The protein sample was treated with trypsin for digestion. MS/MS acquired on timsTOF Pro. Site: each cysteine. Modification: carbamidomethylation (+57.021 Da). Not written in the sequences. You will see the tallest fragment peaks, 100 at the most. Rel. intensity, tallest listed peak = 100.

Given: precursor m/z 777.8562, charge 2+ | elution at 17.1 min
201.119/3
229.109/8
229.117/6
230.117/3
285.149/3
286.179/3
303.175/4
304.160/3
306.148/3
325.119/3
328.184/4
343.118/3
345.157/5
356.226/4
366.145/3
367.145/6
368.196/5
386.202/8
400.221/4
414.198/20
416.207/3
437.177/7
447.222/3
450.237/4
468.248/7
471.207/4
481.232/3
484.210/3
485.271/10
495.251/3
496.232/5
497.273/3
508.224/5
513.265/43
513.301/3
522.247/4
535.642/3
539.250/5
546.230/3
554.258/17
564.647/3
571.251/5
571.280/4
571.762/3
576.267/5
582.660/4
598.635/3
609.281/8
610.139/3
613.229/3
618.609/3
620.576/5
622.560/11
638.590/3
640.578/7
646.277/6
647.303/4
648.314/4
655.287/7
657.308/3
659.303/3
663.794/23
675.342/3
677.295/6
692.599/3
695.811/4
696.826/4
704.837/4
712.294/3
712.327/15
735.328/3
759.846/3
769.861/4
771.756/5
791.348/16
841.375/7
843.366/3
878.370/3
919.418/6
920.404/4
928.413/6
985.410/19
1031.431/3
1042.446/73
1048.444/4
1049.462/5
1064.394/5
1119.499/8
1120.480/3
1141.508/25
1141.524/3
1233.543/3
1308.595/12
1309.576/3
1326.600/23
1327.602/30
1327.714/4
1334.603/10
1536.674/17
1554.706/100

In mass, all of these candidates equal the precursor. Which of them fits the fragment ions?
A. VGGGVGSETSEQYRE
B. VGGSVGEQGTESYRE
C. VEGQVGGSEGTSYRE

C fits best. Matched b and y fragment ions: 1 for A, 4 for B and 14 for C.

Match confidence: secure, 99%
Peak labels:
- precursor, 1554.706
- y10, 1042.446
- b5, 513.265
- y13 M+1, 1327.602
- y11, 1141.508
- y13^2, 663.794
- y13, 1326.600
- b4, 414.198
- y9, 985.410
- y4, 554.258
- y6, 712.327
- y13-H2O, 1308.595
- a5, 485.271
- a4, 386.202
- y13-NH3^2, 655.287
- y7, 841.375
- b2, 229.117
- y8, 928.413
- b5-NH3, 496.232
- y11^2, 571.251
- b14-NH3^2, 695.811
- y13-NH3, 1309.576
- b13-H2O, 1233.543
- y9-H2O^2, 484.210
- y2, 304.160
- b5-H2O, 495.251